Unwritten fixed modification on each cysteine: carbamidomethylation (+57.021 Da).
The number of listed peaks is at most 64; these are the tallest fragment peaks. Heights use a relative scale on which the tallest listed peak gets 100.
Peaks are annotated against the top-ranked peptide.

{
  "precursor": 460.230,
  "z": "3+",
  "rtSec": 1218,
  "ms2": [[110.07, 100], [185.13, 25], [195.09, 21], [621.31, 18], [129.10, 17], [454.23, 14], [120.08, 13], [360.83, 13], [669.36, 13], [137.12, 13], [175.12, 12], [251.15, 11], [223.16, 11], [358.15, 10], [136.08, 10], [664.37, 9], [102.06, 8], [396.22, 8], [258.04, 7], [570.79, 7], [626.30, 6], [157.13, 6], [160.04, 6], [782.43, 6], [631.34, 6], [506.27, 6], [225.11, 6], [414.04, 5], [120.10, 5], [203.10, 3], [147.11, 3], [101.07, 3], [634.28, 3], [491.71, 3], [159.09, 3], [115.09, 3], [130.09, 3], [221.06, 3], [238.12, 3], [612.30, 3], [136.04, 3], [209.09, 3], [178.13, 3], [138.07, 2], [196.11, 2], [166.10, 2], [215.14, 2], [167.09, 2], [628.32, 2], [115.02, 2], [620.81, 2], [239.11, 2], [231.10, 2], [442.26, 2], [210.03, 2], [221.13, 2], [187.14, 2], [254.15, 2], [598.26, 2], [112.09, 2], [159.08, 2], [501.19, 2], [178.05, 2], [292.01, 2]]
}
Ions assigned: y1 +R[+10.0083] (185.13) | y4 +PGG (396.22) | y9 2+ (506.27) | y10 2+ +E (570.79) | y11 2+ +T (621.31) | b2 +HT (239.11) | y11-H2O 2+ (612.30) | prec-H2O 3+ (454.23) | internal TE-CO (203.10) | internal TE (231.10) | internal SR[+10.0083] (254.15) | imm(E) (102.06) | imm(H) (110.07) | imm(F) (120.08)
Matches:
  HTENTFSR[+10.0083]PGGR[+10.0083] (confidence 0.40)
Observed mass: 1377.668 Da

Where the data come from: The sample: organism: Homo sapiens; hepatitis C virus; strain: Huh7.5; material: cell lysate streptavidin pull-down; extract: biotinylated proteins, streptavidin enrichment, in-gel trypsin digest. Cleavage enzyme: trypsin. The peptide ions were fragmented by HCD; the mass spectrometer was Q Exactive.